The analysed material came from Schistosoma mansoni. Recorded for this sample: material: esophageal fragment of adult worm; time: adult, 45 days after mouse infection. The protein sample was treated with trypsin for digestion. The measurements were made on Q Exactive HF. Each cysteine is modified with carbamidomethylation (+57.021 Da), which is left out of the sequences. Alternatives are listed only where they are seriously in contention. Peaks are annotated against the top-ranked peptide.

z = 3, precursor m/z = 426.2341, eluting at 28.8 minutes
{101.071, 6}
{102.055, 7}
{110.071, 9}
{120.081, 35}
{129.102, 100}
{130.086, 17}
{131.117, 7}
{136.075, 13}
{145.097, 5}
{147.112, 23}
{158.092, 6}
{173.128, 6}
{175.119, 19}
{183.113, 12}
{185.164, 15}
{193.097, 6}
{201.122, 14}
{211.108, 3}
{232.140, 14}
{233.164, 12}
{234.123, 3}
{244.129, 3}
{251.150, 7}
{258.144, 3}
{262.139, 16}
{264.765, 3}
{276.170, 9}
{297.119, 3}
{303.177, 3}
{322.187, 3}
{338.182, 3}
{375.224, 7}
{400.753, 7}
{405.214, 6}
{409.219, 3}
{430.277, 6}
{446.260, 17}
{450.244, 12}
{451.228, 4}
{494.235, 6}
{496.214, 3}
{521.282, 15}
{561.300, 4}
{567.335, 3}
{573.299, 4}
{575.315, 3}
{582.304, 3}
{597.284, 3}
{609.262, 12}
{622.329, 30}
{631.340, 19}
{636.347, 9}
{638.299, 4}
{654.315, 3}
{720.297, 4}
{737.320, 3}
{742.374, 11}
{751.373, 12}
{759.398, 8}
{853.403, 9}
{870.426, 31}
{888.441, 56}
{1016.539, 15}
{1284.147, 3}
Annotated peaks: y1 = 147.11, y2 = 262.14, y3 = 375.22, y4 = 446.26, y6 = 631.34, y7 = 759.40, y8 = 888.44, y9 = 1016.54, y10^2 = 582.30, y1-H2O = 129.10, y1-NH3 = 130.09, y2-H2O = 244.13, y7-NH3 = 742.37, y8-H2O = 870.43, y10-H2O^2 = 573.30, a2 = 233.16, internal-FKE = 405.21, immonium Q = 101.07, immonium E = 102.06, immonium F = 120.08
Top hit: IFKEQGQALDK
Match confidence: 0.99
Alternative assignments: none in contention
Mods: none | Calculated mass: 1275.6823 Da | Mass error: -1.4 ppm | Intensity explained: 55% | Protein's organism: Schistosoma mansoni | Observed mass: 1275.680 Da | Stretches of unproven order: G6-Q7